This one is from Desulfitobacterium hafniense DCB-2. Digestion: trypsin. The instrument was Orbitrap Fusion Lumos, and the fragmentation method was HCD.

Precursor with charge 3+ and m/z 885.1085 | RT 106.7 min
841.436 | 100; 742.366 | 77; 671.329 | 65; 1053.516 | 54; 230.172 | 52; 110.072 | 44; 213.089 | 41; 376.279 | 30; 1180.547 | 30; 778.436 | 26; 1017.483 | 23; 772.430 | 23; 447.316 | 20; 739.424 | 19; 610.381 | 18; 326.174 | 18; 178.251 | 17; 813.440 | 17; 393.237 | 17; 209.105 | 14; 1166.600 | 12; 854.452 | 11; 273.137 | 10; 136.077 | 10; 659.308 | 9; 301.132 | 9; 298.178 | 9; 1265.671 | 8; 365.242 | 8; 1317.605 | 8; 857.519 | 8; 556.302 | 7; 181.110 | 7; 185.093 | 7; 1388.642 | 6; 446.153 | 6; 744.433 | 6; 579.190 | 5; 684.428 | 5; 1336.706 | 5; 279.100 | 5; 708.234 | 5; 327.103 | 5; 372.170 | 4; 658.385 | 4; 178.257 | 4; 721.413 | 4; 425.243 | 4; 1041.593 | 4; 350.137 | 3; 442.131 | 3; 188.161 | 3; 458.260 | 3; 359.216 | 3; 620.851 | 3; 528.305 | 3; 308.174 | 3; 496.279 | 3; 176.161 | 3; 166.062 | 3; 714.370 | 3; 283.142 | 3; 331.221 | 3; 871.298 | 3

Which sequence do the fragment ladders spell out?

Precursor m/z 885.1085, charge 3+, neutral mass 2652.304 Da.

The y ladder begins at 19.018 (water plus a proton) and is read from the C-terminus:
y1 376.279: +357.261 = K(+229.16)
y2 447.316: +71.037 = A
y3 610.381: +163.065 = Y
y4 739.424: +129.043 = E
y5 854.452: +115.028 = D
y6 1017.483: +163.031 = M(+31.99)
y7 1180.547: +163.064 = Y
y8 1317.605: +137.058 = H
y9 1388.642: +71.037 = A
Beyond the last y ion, up to the whole peptide (MH+): 1264.67 = a stretch of undetermined residues

b series, N-terminal residue first, counted from a proton (1.007):
b1 393.237: +392.230 = Y with the terminal +229.16
b2 556.302: +163.065 = Y
b3 671.329: +115.027 = D
b4 742.366: +71.037 = A
b5 841.436: +99.070 = V
b7 1053.516: +212.080 = a mass that would fit D + P
b8 1166.600: +113.084 = L/I
b9 1265.671: +99.071 = V
b10 1336.706: +71.035 = A

Reading, N- to C-terminus: (tmt)-YYDAV[gap 212.080]LVAHYM(diox)DEYAK(tmt) (unresolved stretches are given as masses). L is written for L/I.

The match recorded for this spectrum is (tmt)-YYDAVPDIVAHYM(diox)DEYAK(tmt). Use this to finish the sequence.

- PD: calculated 212.080, observed 212.080
The peptide's calculated mass is 2652.282 Da.

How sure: 90%
Peaks accounted for: 376.279 (y(1)); 447.316 (y(2)); 610.381 (y(3)); 739.424 (y(4)); 854.452 (y(5)); 1017.483 (y(6)); 1180.547 (y(7)); 1317.605 (y(8)); 659.308 (y(8)²⁺); 1388.642 (y(9)); 393.237 (b(1)); 556.302 (b(2)); 671.329 (b(3)); 742.366 (b(4)); 841.436 (b(5)); 1053.516 (b(7)); 1166.600 (b(8)); 1265.671 (b(9)); 1336.706 (b(10)); 721.413 (y(4)-H2O); 365.242 (a(1)); 528.305 (a(2)); 714.370 (a(4)); 813.440 (a(5)); 181.110 (int AH-CO); 185.093 (int PD-CO); 209.105 (int AH); 213.089 (int PD); 273.137 (int HY-CO); 279.100 (int YD); 301.132 (int HY); 308.174 (int VAH); 326.174 (int PDI); 327.103 (int YM(diox)); 350.137 (int YDA); 372.170 (int AHY); 425.243 (int VPDI); 442.131 (int YM(diox)D); 496.279 (int PDIVA); 579.190 (int HYM(diox)D); 110.072 (immonium H); 136.077 (immonium Y); 230.172 (tag ion)